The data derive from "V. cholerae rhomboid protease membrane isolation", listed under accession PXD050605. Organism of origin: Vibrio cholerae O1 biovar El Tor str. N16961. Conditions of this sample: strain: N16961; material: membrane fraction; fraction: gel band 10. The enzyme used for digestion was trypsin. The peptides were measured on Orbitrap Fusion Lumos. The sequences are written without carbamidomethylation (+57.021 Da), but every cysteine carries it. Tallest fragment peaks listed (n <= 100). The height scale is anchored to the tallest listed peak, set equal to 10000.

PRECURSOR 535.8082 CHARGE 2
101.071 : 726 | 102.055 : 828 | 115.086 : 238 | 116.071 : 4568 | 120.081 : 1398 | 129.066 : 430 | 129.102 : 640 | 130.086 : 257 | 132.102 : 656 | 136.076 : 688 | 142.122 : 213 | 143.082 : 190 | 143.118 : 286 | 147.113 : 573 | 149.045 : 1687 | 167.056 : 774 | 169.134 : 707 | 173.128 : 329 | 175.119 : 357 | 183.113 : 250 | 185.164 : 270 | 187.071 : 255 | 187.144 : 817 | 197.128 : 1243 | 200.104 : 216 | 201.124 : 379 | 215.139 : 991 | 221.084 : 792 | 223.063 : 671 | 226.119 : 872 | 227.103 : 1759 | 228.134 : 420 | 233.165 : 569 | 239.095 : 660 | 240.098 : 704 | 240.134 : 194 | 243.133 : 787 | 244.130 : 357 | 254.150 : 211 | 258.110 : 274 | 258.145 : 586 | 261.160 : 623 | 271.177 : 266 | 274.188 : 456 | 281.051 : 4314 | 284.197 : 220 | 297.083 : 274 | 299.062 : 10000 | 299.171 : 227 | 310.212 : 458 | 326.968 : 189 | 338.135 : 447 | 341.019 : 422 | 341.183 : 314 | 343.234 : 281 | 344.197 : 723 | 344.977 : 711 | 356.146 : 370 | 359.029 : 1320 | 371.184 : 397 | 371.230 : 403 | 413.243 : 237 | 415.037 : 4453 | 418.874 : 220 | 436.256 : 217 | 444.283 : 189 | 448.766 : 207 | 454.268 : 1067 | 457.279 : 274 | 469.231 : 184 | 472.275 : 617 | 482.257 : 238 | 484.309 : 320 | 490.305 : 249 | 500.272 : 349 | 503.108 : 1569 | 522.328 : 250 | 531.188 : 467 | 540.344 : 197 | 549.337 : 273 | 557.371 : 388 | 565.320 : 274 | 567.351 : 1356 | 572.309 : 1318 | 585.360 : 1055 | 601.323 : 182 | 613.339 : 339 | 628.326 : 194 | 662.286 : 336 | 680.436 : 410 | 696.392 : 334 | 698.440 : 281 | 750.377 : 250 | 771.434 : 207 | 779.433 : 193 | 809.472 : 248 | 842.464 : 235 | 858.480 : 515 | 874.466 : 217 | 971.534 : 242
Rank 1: LTLSGLLEQP
How sure: secure
Modified residues: none; Elemental formula: C48H83N11O16; Share of listed intensity explained: 28%; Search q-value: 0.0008; Source protein: Uncharacterized protein (VC_2378, Q9KPI9); Species: Vibrio cholerae; Observed mass: 1069.602 Da; Residues whose order the peaks leave open: L1-T2, L3-G5
Fragment assignments: 101.071 [imm. Q]; 102.055 [imm. E]; 116.071 [y(1)]; 187.144 [a(2)]; 197.128 [b(2)-18]; 215.139 [b(2)]; 226.119 [y(2)-18]; 227.103 [y(2)-17]; 240.134 [int(LSG-18)]; 244.130 [y(2)]; 258.145 [int(LSG)]; 284.197 [int(GLL)]; 310.212 [b(3)-18]; 356.146 [y(3)-17]; 371.230 [int(LSGL)]; 413.243 [int(GLLE)]; 444.283 [a(5)]; 454.268 [b(5)-18]; 469.231 [y(4)-17]; 472.275 [b(5)]; 567.351 [b(6)-18]; 585.360 [b(6)]; 680.436 [b(7)-18]; 698.440 [b(7)]; 809.472 [b(8)-18]